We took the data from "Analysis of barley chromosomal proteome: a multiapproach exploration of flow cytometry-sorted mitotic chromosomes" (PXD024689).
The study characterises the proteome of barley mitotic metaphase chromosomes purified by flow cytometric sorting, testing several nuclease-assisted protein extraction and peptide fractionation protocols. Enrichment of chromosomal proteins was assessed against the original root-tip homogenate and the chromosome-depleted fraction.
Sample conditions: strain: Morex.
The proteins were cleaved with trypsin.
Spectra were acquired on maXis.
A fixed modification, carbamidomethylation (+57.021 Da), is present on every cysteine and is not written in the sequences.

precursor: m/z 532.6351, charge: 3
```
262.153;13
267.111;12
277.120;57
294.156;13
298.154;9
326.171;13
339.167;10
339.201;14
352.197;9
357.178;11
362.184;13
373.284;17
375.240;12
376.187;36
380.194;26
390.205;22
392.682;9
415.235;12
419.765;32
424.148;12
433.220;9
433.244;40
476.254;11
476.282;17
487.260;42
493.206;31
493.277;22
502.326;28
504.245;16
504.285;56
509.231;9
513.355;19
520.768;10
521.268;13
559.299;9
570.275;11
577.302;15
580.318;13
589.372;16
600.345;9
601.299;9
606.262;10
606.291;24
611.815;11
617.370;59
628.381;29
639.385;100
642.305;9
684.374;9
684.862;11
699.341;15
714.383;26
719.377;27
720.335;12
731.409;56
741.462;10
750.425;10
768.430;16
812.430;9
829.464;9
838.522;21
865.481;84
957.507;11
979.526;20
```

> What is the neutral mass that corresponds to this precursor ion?
Computed: 1594.883 Da. Method: (m/z − 1.00728) × 3.

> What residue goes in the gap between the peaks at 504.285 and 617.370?
The spacing of 113.085 matches leucine or isoleucine (L/I), whose residue mass is 113.084.

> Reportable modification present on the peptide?
No, none to report.

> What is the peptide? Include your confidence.
KVFEINPEHEIIK - confident

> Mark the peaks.
ion	m/z
y5	639.385
y7	865.481
b5	617.370
internal FE	277.120
b6	731.409
b4	504.285
b4-NH3	487.260
y7++	433.244
internal VFE	376.187
internal PEHE	493.206
y4	502.326
internal PEHEII	719.377
b6-NH3	714.383
internal HEI	380.194
internal PEHEI	606.291
internal FEI	390.205
internal HEII	493.277
y8	979.526
y3	373.284
internal FEIN	504.245
y6	768.430
a5	589.372
internal HEI-H2O	362.184
internal EH	267.111
b3	375.240
y11++	684.862
b8	957.507
internal EIN	357.178
internal EIN-H2O	339.167
y6-H2O	750.425
b5-NH3	600.345